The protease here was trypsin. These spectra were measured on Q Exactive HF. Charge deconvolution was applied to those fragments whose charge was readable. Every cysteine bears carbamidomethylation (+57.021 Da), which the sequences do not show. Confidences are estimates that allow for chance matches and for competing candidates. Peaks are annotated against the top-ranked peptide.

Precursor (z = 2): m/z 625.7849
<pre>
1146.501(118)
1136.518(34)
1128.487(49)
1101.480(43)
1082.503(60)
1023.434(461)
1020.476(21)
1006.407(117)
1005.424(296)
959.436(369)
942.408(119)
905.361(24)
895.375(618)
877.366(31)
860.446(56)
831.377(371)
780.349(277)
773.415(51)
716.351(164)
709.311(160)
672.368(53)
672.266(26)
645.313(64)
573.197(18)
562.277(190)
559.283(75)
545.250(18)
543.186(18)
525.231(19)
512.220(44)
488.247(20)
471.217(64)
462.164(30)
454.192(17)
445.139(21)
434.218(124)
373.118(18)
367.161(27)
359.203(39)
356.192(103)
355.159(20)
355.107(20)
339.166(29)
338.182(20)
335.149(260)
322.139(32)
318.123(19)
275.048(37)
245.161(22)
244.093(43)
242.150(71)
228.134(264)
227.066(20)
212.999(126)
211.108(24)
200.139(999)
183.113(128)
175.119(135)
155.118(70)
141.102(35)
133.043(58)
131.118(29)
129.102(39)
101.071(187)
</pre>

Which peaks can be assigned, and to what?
{"Imm-Q": 101.071, "Imm-C(cam)": 133.043, "y1": 175.119, "a2": 200.139, "b2-NH3": 211.108, "b2": 228.134, "int. LQ": 242.150, "int. QD": 244.093, "y2-NH3": 318.123, "y2": 335.149, "b3-H2O": 338.182, "b3-NH3": 339.166, "y5++": 355.159, "b3": 356.192, "y3": 434.218, "b4-NH3": 454.192, "int. QDAM[Oxidation]": 462.164, "b4": 471.217, "y8++": 512.220, "b5-NH3": 525.231, "y4-NH3": 545.250, "y4": 562.277, "y5-CH4SO": 645.313, "b6-NH3": 672.266, "y5": 709.311, "y6-CH4SO": 716.351, "y6": 780.349, "y7-CH4SO": 831.377, "y7-H2O": 877.366, "y7": 895.375, "y8-CH4SO": 959.436, "y8-H2O": 1005.424, "y8-NH3": 1006.407, "y8": 1023.434, "y9": 1136.518}

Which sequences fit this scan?
NLQDAM[Oxidation]QVCR
ID confidence: firm, 99%

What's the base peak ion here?
Peak at m/z 200.139, assigned a2: the first 2 residues (NL), charge 1+, minus CO.